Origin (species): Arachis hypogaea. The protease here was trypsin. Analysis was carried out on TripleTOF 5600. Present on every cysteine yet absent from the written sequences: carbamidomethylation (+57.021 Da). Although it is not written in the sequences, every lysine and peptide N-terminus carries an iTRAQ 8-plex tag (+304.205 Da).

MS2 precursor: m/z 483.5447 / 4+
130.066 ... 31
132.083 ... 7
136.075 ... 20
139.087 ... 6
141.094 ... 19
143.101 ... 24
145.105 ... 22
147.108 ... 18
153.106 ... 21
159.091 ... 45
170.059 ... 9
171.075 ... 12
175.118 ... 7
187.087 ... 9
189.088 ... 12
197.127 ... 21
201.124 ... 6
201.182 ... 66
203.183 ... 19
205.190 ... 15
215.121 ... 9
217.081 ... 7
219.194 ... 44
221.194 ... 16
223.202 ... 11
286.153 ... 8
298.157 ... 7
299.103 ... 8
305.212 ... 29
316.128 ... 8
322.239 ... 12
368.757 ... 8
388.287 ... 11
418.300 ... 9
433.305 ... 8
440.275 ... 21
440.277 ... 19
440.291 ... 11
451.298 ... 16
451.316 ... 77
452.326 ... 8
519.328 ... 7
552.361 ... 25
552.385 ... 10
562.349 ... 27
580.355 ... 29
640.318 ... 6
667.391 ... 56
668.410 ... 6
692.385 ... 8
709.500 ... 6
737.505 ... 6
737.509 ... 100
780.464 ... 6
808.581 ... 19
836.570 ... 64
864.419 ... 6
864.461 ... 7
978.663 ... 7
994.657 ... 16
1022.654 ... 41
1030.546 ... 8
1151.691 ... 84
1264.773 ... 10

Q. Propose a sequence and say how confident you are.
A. KVWEISEK
Reliability: 99%
Runners-up: n/a

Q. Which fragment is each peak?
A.
imm(W)	159.091
internal-SE	217.081
internal-VW	286.153
tag ion	305.212
internal-WE	316.128
y1-H2O	433.305
y1	451.316
y2-H2O	562.349
y2	580.355
y3	667.391
a1	709.500
b1	737.509
y4	780.464
a2	808.581
b2	836.570
a3	994.657
b3	1022.654
b4	1151.691
b5	1264.773

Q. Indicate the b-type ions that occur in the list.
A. b1, b2, b3, b4 and b5.